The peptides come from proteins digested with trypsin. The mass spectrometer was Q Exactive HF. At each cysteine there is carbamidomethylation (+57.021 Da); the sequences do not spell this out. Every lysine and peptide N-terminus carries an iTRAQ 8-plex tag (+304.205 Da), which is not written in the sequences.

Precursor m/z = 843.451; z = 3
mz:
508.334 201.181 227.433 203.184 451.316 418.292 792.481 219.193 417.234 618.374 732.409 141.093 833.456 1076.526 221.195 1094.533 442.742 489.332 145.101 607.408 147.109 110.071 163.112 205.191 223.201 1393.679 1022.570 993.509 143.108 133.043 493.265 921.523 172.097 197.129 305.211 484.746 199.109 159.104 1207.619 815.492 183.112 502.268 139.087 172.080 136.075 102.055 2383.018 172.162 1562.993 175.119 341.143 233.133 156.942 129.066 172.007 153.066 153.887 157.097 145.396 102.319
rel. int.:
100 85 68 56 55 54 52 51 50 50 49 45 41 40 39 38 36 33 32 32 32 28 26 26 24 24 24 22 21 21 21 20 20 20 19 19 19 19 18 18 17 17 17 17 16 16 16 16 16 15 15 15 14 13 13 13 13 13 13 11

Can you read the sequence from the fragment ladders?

Precursor m/z 843.451 at 3+ works out to 2527.331 Da neutral mass.

y ions: C-terminus first, starting mass water plus a proton (19.018):
y1 451.316: +432.298 = K(+304.21)
y2 508.334: +57.018 = G
y3 607.408: +99.074 = V
y5 792.481: +185.073 = a mass that would fit A + N, or G + Q
y6 921.523: +129.042 = E
y7 1022.570: +101.047 = T
Interval from the last y ion to the full peptide (MH+): 1505.77 = a stretch of undetermined residues

Reading the b ions from the N-terminus, with a proton (1.007) as the start:
b1 418.292: +417.285 = L/I with the terminal +304.21
b2 489.332: +71.040 = A
b3 618.374: +129.042 = E
b4 732.409: +114.035 = N
b5 833.456: +101.047 = T
b7 1094.533: +261.077 = a mass that would fit C(+57.02) + T, or M(+15.99) + N
b8 1207.619: +113.086 = L/I
b 1393.679: +186.060 = a mass that would fit W, or A + D, or E + G

Given the precursor mass, the b ion at 1393.679 and the y ion at 1022.570 break bonds that are 113.10 apart: L/I

That gives LAENT<261.077>L<186.060>LTE<185.073>VGK; these steps do not settle the rest. Mass does not tell L from I, so L stands for either.

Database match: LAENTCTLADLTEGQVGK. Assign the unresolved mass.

- C[Carbamidomethyl]T: calculated 261.078, observed 261.077
- AD: calculated 186.064, observed 186.060
- GQ: calculated 185.080, observed 185.073
Whole peptide: calculated 2527.341 Da, measured 2527.331.

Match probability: 99%
Fragment assignments: 102.06: imm(E), 133.04: imm(C(cam)), 305.21: cleaved tag, 418.29: b1, 451.32: y1, 489.33: b2, 508.33: y2, 607.41: y3, 618.37: b3, 732.41: b4, 792.48: y5, 833.46: b5, 921.52: y6, 1022.57: y7, 1076.53: b7-18, 1094.53: b7, 1207.62: b8, 1393.68: b10